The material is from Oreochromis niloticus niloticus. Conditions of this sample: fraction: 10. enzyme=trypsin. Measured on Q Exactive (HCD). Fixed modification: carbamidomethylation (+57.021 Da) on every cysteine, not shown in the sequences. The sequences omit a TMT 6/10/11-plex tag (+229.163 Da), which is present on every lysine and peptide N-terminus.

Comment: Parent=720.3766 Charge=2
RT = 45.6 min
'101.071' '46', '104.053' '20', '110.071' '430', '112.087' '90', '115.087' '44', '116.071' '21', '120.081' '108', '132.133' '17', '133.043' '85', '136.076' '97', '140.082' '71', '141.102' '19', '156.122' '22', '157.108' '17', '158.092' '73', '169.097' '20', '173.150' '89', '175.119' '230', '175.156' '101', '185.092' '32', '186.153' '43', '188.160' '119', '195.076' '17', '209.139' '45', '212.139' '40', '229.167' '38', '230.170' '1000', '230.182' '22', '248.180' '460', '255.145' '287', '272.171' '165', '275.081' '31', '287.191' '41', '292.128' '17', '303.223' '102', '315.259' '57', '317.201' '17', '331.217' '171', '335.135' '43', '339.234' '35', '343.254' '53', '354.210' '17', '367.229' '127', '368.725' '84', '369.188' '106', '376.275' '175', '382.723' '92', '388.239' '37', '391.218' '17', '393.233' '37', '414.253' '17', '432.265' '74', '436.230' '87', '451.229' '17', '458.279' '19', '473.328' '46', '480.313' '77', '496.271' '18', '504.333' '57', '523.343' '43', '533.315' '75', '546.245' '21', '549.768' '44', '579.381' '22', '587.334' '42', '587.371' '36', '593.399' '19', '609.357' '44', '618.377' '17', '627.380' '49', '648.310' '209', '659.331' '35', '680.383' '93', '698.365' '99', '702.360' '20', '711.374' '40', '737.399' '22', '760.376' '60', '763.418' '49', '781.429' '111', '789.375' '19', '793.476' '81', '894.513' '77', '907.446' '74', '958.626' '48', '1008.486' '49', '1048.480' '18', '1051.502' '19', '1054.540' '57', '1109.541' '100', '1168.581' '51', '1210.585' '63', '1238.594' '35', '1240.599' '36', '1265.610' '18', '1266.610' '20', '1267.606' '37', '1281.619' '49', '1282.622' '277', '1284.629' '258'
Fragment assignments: 175.12 y1 +R, 272.17 y2 +P, 546.25 y4 +CN, 659.33 y5 +L, 760.38 y6 +T, 907.45 y7 +F, 1008.49 y8 +T, 1109.54 y9 +T, 331.22 b1 +T, 432.27 b2 +T, 533.32 b3 +T, 680.38 b4 +F, 781.43 b5 +T, 894.51 b6 +L, 1054.54 b7 +C, 1168.58 b8 +N, 157.11 y1-H2O, 158.09 y1-NH3, 255.15 y2-NH3, 369.19 y3-NH3, 414.25 b2-H2O, 763.42 b5-H2O, 303.22 a1, 711.37 prec-H2O++, 112.09 immonium R-NH3, 120.08 immonium F, 133.04 immonium C(cam), 230.17 tag ion
Peptide call: TTTFTLCNPR, high
Modified residues: only the fixed ones | Molecular formula: C59[13C]4H103N16[15N]O19S | Error: -3.8 ppm | Intensity explained: 42% | Bonds covered: 9 of 9 | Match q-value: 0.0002 | Protein: DELTA-sagatoxin-Srs1a (A0A669CK02) | Protein positions: 17-26